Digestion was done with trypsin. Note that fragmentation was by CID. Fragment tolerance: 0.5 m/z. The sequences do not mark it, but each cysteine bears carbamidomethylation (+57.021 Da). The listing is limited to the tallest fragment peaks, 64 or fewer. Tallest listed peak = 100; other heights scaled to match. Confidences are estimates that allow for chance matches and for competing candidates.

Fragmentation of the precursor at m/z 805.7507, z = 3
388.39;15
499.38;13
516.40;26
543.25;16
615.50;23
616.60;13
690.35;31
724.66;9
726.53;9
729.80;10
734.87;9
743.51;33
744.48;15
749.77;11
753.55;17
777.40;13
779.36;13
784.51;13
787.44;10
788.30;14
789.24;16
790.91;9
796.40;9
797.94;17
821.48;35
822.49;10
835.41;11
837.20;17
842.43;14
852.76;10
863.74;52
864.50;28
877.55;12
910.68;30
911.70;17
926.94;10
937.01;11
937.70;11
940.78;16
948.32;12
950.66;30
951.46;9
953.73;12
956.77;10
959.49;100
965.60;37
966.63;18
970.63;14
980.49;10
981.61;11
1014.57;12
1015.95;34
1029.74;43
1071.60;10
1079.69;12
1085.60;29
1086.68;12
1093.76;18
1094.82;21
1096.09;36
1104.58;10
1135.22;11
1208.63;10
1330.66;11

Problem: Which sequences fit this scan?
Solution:
1) DIEQGFMPWLIDQVQVQLQK: secure, 99%

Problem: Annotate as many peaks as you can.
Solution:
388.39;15 [y3]
499.38;13 [y4-NH3]
516.40;26 [y4]
543.25;16 [b5]
615.50;23 [y5]
616.60;13 [unassigned]
690.35;31 [b6]
724.66;9 [unassigned]
726.53;9 [y6-NH3]
729.80;10 [unassigned]
734.87;9 [unassigned]
743.51;33 [y6]
744.48;15 [y6 isotope]
749.77;11 [y12++]
753.55;17 [unassigned]
777.40;13 [unassigned]
779.36;13 [unassigned]
784.51;13 [unassigned]
787.44;10 [b13++]
788.30;14 [unassigned]
789.24;16 [unassigned]
790.91;9 [unassigned]
796.40;9 [unassigned]
797.94;17 [y13++]
821.48;35 [b7]
822.49;10 [b7 isotope]
835.41;11 [unassigned]
837.20;17 [b14++]
842.43;14 [y7]
852.76;10 [unassigned]
863.74;52 [y14++]
864.50;28 [unassigned]
877.55;12 [unassigned]
910.68;30 [unassigned]
911.70;17 [unassigned]
926.94;10 [unassigned]
937.01;11 [y15++]
937.70;11 [unassigned]
940.78;16 [unassigned]
948.32;12 [unassigned]
950.66;30 [b16++]
951.46;9 [unassigned]
953.73;12 [unassigned]
956.77;10 [unassigned]
959.49;100 [unassigned]
965.60;37 [y16++]
966.63;18 [unassigned]
970.63;14 [y8]
980.49;10 [unassigned]
981.61;11 [unassigned]
1014.57;12 [b17++]
1015.95;34 [unassigned]
1029.74;43 [y17++]
1071.60;10 [unassigned]
1079.69;12 [unassigned]
1085.60;29 [y9]
1086.68;12 [y9 isotope]
1093.76;18 [unassigned]
1094.82;21 [unassigned]
1096.09;36 [unassigned]
1104.58;10 [b9]
1135.22;11 [b19++]
1208.63;10 [unassigned]
1330.66;11 [b11]

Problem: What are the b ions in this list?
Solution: b5, b6, b7, b9, b11, b13, b14, b16, b17 and b19.

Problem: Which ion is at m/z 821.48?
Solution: m/z 821.48 is b7: the first 7 residues (DIEQGFM), charge 1+.